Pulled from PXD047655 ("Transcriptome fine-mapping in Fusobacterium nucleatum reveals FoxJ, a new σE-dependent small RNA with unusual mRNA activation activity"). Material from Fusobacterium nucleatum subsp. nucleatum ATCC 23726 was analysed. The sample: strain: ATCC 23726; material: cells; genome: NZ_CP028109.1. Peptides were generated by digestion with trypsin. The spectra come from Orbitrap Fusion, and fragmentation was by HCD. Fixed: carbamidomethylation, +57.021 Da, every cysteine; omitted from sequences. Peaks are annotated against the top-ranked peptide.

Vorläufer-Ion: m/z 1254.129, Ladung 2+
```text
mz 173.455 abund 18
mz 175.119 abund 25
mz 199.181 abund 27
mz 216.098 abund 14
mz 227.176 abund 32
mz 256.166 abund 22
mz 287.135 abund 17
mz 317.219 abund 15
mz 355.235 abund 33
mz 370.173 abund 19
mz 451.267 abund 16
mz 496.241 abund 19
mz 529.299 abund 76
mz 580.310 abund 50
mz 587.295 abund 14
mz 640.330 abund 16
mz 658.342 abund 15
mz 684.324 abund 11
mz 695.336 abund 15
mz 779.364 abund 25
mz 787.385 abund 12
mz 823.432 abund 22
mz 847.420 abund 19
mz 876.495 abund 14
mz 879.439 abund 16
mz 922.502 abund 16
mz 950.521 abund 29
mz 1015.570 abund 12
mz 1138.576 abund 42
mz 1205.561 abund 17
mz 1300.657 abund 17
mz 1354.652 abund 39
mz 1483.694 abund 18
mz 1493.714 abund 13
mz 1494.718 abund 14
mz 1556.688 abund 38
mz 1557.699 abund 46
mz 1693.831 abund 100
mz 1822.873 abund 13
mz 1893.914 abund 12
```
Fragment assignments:
175.119 y1 +R
451.267 y3 +IY
580.310 y4 +E
695.336 y5 +D
823.432 y6 +K
922.502 y7 +V
1138.576 y9 +SE
1354.652 y11 +TD
1483.694 y12 +E
1693.831 y14 +PL
847.420 y14^2+
1822.873 y15 +E
1893.914 y16 +A
227.176 b2 +II
199.181 a2
216.098 internal NT
287.135 internal ANT
Possible sequences:
1) IIANTTAEPLETDSEVKDEIYR	99%
Mods: none; Calculated monoisotopic mass: 2506.2439 Da; Share of listed intensity explained: 48%; Bonds covered: 13 of 21; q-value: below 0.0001; Protein match: Malonyl CoA-acyl carrier protein transacylase (fabD, D5RC76); Protein's organism: Fusobacterium nucleatum